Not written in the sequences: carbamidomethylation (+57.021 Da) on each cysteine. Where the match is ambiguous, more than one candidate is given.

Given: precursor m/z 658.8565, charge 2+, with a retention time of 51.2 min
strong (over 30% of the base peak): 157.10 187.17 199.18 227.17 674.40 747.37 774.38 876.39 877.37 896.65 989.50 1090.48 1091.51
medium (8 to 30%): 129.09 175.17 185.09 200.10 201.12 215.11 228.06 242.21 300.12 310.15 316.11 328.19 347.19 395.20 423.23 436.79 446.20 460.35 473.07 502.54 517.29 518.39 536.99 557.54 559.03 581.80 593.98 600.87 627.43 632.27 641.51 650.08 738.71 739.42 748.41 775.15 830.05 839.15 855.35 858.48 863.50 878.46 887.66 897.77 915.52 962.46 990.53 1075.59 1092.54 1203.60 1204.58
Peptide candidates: {"ILTIEDDAVTAR": "very high"}
Monoisotopic mass: 1315.6983 Da
Mass error: +0.1 ppm
Intensity explained: 44%
Cleavages seen: 10 of 11
Order not shown by the fragments: T10-A11
Peak assignments:
- 157.10: y1-H2O
- 175.17: y1
- 199.18: a2
- 227.17: b2
- 310.15: b3-H2O
- 328.19: b3
- 347.19: y3
- 423.23: b4-H2O
- 446.20: y4
- 517.29: y5
- 632.27: y6
- 650.08: precursor-H2O 2+
- 747.37: y7
- 748.41: y7 isotope
- 876.39: y8
- 877.37: y8 isotope
- 989.50: y9
- 990.53: y9 isotope
- 1090.48: y10
- 1203.60: y11

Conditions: The enzyme used for digestion was trypsin. Peptides were fragmented with HCD and the spectra were recorded on Orbitrap Fusion. Fragment masses are of low resolution, good to about 0.5 m/z.